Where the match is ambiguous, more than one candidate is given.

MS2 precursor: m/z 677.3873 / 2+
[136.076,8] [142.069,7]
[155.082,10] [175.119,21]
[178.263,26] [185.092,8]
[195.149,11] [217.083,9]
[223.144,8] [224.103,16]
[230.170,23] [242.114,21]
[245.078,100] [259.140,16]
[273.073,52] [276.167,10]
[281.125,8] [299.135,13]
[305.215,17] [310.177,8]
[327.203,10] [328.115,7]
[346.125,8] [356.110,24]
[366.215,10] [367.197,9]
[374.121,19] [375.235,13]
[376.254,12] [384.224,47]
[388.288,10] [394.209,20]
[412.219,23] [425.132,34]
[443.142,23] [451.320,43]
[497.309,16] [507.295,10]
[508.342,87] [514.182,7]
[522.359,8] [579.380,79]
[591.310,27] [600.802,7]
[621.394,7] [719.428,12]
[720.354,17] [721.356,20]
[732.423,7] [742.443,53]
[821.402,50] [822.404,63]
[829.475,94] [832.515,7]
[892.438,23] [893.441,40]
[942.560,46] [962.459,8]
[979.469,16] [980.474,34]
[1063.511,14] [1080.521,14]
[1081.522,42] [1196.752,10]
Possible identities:
1. GPSGLLSYAGK[+304.2071]: firm
Mods: a TMTpro tag on K11
Elemental formula: C55[13C]7H101N13[15N]2O18
Precursor mass error: -1.8 ppm
Share of listed intensity explained: 39%
Bond coverage: 9 of 10
Protein match: NADH-cytochrome b5 reductase 1 (Cyb5r1, Q9DB73)
Position in protein: 148-158
Neutral mass: 1352.760 Da
Marked peaks: 136.076 = imm(Y), 155.082 = b2, 224.103 = b3-H2O, 242.114 = b3, 281.125 = b4-H2O, 299.135 = b4, 305.215 = intact tag, 384.224 = a5, 394.209 = b5-H2O, 412.219 = b5, 451.320 = y1, 507.295 = b6-H2O, 508.342 = y2, 579.380 = y3, 742.443 = y4, 829.475 = y5, 942.560 = y6

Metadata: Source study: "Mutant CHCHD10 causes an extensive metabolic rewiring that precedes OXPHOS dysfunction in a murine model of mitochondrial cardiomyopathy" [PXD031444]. Biological source: Mus musculus. Sample details: material: heart. Proteins were proteolysed with trypsin. Which instrument and fragmentation? Orbitrap Fusion Lumos and HCD.